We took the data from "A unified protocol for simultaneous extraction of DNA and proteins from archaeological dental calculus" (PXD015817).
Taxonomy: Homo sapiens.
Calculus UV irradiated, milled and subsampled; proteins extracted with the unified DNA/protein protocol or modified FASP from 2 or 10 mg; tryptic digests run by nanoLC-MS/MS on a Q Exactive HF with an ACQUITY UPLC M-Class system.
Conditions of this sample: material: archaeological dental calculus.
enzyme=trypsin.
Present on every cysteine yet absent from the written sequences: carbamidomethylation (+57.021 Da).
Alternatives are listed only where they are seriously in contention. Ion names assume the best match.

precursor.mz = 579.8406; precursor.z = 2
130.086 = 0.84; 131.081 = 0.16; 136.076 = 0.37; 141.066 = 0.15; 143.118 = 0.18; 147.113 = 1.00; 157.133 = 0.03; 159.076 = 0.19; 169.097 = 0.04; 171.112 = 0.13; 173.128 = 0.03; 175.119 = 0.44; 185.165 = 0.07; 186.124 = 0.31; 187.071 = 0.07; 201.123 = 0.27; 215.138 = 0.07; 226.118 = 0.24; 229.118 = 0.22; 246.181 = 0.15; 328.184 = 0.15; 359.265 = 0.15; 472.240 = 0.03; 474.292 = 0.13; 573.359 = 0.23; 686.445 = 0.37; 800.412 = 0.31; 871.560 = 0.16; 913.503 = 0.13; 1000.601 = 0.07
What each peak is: y(1) (147.113), y(1)-NH3 (130.086), y(6) (686.445), internal-GK (186.124), b(8) (800.412), internal-DL-CO (201.123), y(5) (573.359), internal-DL (229.118), b(2) (159.076), a(2) (131.081), y(8) (871.560), y(3) (359.265), y(2) (246.181), internal-IVD (328.184), b(2)-H2O (141.066), b(9) (913.503), y(4) (474.292), internal-Q(deam)G (187.071), y(9) (1000.601)
Suggested sequence: GTQ(deam)GKIVDLVK
Est. probability: 0.99
PTMs: deamidation on Q3 | Calculated mass: 1157.6656 Da | Error: +0.9 ppm | Explained intensity: 75% | Observed mass: 1157.667 Da | Order not shown by the fragments: G1-T2, G4-K5